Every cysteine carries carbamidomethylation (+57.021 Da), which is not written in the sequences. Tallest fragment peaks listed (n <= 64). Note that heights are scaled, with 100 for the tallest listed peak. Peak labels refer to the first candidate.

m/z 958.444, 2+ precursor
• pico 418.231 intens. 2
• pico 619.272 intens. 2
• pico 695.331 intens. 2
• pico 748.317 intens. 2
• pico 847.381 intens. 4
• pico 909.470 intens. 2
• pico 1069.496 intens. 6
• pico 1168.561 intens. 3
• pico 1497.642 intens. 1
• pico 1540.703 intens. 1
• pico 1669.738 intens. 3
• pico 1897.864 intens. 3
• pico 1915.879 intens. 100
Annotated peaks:
- y4, 418.231
- y6 +NY, 695.331
- y7 +K[hydroxyisobutyryl], 909.470
- y8 +C, 1069.496
- y9 +V, 1168.561
- y12 +DQE, 1540.703
- y13 +E, 1669.738
- b5, 619.272
- b6 +E, 748.317
- b7 +V, 847.381
- precursor, 1915.879
Rank 1: FVEDQEVCK[hydroxyisobutyryl]NYAEAK
Assignment confidence: 90%
Alternative assignments: none
Formula: C83H126N20O30S
Monoisotopic mass: 1914.8669 Da
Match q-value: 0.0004
From protein: Albumin (Alb, P07724)
Measured neutral mass: 1914.873 Da
Residues whose order the peaks leave open: F1-V2, D4-Q5, N10-Y11, A12-K15

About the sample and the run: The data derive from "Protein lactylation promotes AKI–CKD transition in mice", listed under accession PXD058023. The sample was sourced from Mus musculus. Experimental condition: material: kidney. The sample was digested using trypsin. Acquisition instrument: timsTOF Pro. Fragment peaks have been charge-reduced to 1+ wherever their charge could be determined.